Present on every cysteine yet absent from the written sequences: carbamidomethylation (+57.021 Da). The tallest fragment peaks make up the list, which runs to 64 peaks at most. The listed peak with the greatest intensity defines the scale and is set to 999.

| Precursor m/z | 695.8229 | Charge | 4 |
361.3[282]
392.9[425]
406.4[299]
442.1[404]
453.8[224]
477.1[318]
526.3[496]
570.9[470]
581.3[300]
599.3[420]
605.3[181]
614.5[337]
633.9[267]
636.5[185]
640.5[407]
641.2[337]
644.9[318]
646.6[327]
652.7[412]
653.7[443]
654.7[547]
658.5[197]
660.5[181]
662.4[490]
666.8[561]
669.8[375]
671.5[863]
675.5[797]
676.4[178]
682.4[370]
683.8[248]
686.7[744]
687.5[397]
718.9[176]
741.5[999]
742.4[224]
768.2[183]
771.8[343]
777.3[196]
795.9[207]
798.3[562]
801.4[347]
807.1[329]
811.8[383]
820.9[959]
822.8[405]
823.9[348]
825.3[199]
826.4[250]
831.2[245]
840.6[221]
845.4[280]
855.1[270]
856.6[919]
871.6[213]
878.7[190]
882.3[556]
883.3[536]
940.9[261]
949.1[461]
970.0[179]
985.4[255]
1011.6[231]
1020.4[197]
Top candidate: ATAAAAAAAAAASVASASSSS[Phospho]TAGS[Phospho]PTVLTK
Chance of being right: 0.25
Also possible: ATAAAAAAAAAASVASASSSST[Phospho]AGS[Phospho]PTVLTK, 0.20; ATAAAAAAAAAASVASASSS[Phospho]STAGS[Phospho]PTVLTK, 0.15; anything else, 0.40
The fragments leave the site open.
Observed mass: 2779.262 Da
Fragment matches, assuming the first:
361.3[282] <y3>
392.9[425] <?>
406.4[299] <?>
442.1[404] <?>
453.8[224] <?>
477.1[318] <?>
526.3[496] <?>
570.9[470] <b15²⁺>
581.3[300] <?>
599.3[420] <b8>
605.3[181] <b16-H2O²⁺>
614.5[337] <b16²⁺>
633.9[267] <?>
636.5[185] <?>
640.5[407] <?>
641.2[337] <?>
644.9[318] <?>
646.6[327] <?>
652.7[412] <?>
653.7[443] <?>
654.7[547] <?>
658.5[197] <y6>
660.5[181] <?>
662.4[490] <?>
666.8[561] <?>
669.8[375] <?>
671.5[863] <parent-H3PO4⁴⁺>
675.5[797] <?>
676.4[178] <?>
682.4[370] <?>
683.8[248] <?>
686.7[744] <?>
687.5[397] <?>
718.9[176] <?>
741.5[999] <?>
742.4[224] <?>
768.2[183] <?>
771.8[343] <?>
777.3[196] <y15²⁺>
795.9[207] <?>
798.3[562] <?>
801.4[347] <?>
807.1[329] <?>
811.8[383] <?>
820.9[959] <y16²⁺>
822.8[405] <?>
823.9[348] <?>
825.3[199] <y7>
826.4[250] <?>
831.2[245] <?>
840.6[221] <?>
845.4[280] <?>
855.1[270] <?>
856.6[919] <y17²⁺>
871.6[213] <?>
878.7[190] <?>
882.3[556] <y8>
883.3[536] <?>
940.9[261] <?>
949.1[461] <?>
970.0[179] <?>
985.4[255] <y20²⁺>
1011.6[231] <?>
1020.4[197] <y21²⁺>

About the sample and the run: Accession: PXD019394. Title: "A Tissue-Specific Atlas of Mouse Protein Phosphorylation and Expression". Sample: Mus musculus. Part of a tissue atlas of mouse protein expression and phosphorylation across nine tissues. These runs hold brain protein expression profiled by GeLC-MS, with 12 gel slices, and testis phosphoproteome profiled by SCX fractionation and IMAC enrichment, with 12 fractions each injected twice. Experimental condition: run type: fraction series; material: testis; extract: phosphopeptides, SCX-IMAC enrichment; fraction: 2. Protein digestion was performed with trypsin. MS/MS on LTQ Orbitrap, fragmentation by CID. The fragment scans are low resolution (about ±0.5 m/z).